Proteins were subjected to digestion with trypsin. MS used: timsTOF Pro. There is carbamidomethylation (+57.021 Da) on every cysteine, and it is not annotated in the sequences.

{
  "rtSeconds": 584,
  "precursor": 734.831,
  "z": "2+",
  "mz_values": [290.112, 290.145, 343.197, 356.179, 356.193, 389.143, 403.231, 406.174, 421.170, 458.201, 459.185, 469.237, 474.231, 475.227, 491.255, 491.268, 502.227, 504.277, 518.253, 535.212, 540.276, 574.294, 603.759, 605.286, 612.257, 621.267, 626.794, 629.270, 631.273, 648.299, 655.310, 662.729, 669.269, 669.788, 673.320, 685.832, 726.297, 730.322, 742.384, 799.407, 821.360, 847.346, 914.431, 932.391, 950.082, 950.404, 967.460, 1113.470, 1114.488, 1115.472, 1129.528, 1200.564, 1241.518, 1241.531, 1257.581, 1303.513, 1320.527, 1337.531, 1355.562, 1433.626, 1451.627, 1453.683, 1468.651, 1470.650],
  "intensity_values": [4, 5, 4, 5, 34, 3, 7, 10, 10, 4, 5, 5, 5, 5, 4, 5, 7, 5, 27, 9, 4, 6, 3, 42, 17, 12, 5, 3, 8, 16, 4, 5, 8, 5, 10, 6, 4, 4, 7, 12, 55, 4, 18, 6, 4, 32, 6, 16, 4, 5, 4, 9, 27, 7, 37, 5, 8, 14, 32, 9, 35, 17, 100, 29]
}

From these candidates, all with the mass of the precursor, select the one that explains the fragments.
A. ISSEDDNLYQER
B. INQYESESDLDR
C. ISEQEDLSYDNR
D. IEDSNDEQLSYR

B fits best.

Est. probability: 99%
Fragment annotation: 290.145 -> y2+, 356.193 -> b3+, 403.231 -> y3+, 406.174 -> internal-NQY, 421.170 -> internal-QYE, 502.227 -> b4-NH3+, 518.253 -> y4+, 535.212 -> internal-NQYE, 605.286 -> y5+, 612.257 -> y10-H2O++, 621.267 -> y10++, 631.273 -> b5-NH3+, 648.299 -> b5+, 821.360 -> y7+, 847.346 -> b7-NH3+, 932.391 -> y8-H2O+, 950.404 -> y8+, 1113.470 -> y9+, 1241.531 -> y10+, 1355.562 -> y11+, 1468.651 -> precursor+